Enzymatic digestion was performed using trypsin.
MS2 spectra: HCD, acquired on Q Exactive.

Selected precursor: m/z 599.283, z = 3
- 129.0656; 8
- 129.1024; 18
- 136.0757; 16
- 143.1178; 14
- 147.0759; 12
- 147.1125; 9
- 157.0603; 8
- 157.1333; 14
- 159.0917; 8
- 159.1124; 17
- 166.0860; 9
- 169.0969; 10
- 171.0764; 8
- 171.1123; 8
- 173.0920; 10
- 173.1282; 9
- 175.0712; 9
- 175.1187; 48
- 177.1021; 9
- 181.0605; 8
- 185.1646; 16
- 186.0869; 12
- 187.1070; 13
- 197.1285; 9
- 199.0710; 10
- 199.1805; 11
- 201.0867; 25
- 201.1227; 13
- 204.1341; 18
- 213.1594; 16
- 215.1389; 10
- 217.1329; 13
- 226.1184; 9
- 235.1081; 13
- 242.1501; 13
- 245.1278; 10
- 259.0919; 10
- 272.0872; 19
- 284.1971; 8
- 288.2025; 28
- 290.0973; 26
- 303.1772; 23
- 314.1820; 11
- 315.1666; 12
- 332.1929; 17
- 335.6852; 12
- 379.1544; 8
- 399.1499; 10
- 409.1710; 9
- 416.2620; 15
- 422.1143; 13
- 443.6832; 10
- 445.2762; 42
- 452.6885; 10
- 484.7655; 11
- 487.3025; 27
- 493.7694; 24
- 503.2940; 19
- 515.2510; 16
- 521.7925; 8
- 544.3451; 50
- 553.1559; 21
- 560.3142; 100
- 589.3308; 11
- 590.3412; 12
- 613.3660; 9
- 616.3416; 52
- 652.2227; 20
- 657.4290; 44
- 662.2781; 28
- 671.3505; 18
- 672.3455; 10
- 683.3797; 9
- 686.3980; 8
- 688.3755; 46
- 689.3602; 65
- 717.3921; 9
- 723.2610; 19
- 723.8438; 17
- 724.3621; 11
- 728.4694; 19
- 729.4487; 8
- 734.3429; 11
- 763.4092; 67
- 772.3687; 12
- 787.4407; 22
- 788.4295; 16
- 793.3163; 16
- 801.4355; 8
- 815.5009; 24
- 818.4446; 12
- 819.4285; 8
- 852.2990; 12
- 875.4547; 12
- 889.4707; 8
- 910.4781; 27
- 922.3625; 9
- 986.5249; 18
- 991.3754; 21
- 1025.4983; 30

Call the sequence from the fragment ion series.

Precursor (3+) at m/z 599.283: neutral mass 1794.827 Da.

y ladder, starting at 19.018 for water plus a proton, read from the C-terminus:
y1 147.1125: +128.0947 = K
y2 204.1341: +57.0216 = G
y3 332.1929: +128.0588 = Q
y4 445.2762: +113.0833 = L/I
y5 544.3451: +99.0689 = V
y6 657.4290: +113.0839 = L/I
y7 728.4694: +71.0404 = A
y8 815.5009: +87.0315 = S
Difference between MH+ and the last y ion: 980.33 = a stretch that the mass alone does not identify

In the b series, reading runs from the N-terminus and begins at a proton (1.007):
b? 422.1143: +421.1070 = a stretch that the mass alone does not identify
b? 553.1559: +131.0416 = M
b? 652.2227: +99.0668 = V
b? 723.2610: +71.0383 = A
b? 852.2990: +129.0380 = E

From b 852.2990, y 815.5009 and the neutral mass: 129.04 = E

These singly charged ions give only part of the sequence: {421.1070}MVAEESALVLQGK. L = Leu or Ile.

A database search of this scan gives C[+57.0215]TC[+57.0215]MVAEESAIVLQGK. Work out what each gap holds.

C[+57.0215]TC[+57.0215] accounts for the 421.1070 gap (calc. 421.109).
Whole peptide: calculated 1794.831 Da, measured 1794.827.

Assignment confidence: 0.99
Annotated peaks:
129.1024 y1-H2O
147.1125 y1
187.1070 y2-NH3
204.1341 y2
314.1820 y3-H2O
315.1666 y3-NH3
332.1929 y3
422.1143 b3
445.2762 y4
544.3451 y5
553.1559 b4
652.2227 b5
657.4290 y6
723.2610 b6
728.4694 y7
815.5009 y8
852.2990 b7